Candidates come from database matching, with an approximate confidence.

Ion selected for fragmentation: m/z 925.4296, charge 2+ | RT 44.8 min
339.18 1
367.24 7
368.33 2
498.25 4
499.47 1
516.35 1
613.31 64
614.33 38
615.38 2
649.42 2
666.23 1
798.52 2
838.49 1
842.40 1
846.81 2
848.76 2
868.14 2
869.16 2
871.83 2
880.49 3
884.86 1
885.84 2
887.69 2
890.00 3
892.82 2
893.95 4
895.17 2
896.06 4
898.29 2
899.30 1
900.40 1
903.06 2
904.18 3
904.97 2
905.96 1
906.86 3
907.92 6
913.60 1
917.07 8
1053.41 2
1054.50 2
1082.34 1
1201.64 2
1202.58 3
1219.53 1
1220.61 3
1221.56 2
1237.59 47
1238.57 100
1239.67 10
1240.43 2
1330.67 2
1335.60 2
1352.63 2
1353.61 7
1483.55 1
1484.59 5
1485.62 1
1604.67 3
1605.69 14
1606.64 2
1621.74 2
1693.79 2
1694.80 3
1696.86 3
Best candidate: [+229.1629]-HMDPSGTFVQC[+57.0215]DAR
Certainty: 98%
Theoretical neutral mass: 1848.8450 Da; Precursor error: -0.2 ppm; Matched intensity: 32%; Cleavages seen: 4 of 13; Protein: Proteasome subunit alpha type-5 (PSMA5, P28066); Location: 155-168; Taxon: Homo sapiens; Measured neutral mass: 1848.845 Da; Residues whose order the peaks leave open: P4-D12, A13-R14
Fragment annotation: 367.24 [b1], 368.33 [b1+i], 498.25 [b2], 613.31 [b3], 1220.61 [y11-NH3], 1221.56 [y11-NH3+i], 1237.59 [y11], 1604.67 [b12]

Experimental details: The analysed material came from Homo sapiens. Digested with trypsin. Spectra were acquired by CID fragmentation; the instrument was Orbitrap Fusion Lumos. Fragments were measured at unit resolution, so match them within 0.5 m/z.